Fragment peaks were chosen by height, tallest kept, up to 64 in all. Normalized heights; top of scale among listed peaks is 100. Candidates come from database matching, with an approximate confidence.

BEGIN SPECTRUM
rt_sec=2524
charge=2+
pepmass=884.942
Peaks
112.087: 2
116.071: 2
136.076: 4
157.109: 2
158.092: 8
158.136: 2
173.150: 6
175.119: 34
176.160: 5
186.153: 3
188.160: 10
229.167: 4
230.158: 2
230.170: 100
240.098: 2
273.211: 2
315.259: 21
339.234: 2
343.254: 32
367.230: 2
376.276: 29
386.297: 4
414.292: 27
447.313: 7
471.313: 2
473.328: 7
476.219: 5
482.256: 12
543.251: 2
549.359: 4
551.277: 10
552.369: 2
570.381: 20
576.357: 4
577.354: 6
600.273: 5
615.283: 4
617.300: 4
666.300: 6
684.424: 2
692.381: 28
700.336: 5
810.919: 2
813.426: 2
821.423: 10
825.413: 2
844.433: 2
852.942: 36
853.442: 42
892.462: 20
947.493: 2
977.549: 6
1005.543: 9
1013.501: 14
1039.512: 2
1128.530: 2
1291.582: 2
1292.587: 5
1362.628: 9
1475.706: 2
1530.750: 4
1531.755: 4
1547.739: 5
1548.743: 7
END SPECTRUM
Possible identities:
  (+229.16)-LAYDEAIM(+15.99)AQQDR: confident, 99%
Modified residues: a TMT 6/10/11-plex tag on the N-terminus and oxidation on M8 | Monoisotopic mass: 1767.8664 Da | Explained intensity: 69% | Bond coverage: 9 of 12 | Source protein: Ubiquitin thioesterase OTUB1 (Otub1, Q7TQI3) | Neutral mass: 1767.869 Da | Order taken from the database: A9-D12
Ion assignments:
mz,ion
230.17,cleaved tag
853.44,parent-CH4SO^2+ iso1
852.94,parent-CH4SO^2+
175.12,y1
343.25,b1
692.38,b4
414.29,b2
315.26,a1
892.46,b6
1013.50,y9-CH4SO
821.42,b5
1362.63,y12-CH4SO
1005.54,b7
158.09,y1-NH3
977.55,a7
577.35,b3
600.27,y5-NH3
700.34,y6-CH4SO
617.30,y5
386.30,a2
549.36,a3
136.08,immonium Y
112.09,immonium R-NH3
1128.53,y10-CH4SO
813.43,y7-CH4SO
157.11,y1-H2O

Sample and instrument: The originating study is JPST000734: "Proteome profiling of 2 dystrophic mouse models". The sample was taken from Mus musculus. Cleaved with trypsin. Run on Q Exactive, fragmented with HCD.